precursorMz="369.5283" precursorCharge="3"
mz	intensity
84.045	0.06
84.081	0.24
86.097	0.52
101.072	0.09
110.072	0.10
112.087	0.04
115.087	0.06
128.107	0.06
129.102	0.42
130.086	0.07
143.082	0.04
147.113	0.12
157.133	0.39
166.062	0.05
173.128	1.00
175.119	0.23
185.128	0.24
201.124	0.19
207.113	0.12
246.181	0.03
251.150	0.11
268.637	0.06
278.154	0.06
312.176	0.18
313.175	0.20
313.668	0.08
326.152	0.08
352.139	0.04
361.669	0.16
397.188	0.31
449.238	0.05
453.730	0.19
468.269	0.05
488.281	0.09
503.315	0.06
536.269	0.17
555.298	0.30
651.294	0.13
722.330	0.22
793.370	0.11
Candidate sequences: {"TVLAADSHHR": 0.99}
Modified residues: none; Elemental formula: C46H75N17O15; Precursor mass error: +0.2 ppm; Intensity explained: 66%; Bond coverage: 8 of 9; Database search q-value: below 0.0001; Measured neutral mass: 1105.563 Da
Ions assigned:
mz,ion
86.097,L/I immonium
110.072,H immonium
112.087,R-NH3 immonium
115.087,internal-AA-CO
143.082,internal-AA
157.133,internal-LA-CO
173.128,a2
175.119,y1
185.128,internal-LA
201.124,b2
268.637,y4++
312.176,y2
326.152,y5++
361.669,y6++
397.188,y7++
449.238,y3
453.730,y8++
536.269,y4
651.294,y5
722.330,y6
793.370,y7

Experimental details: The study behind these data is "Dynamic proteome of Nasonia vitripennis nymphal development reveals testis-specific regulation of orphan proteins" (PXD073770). The sample was obtained from Nasonia vitripennis. Protease for the digest: trypsin. MS used: Q Exactive HF.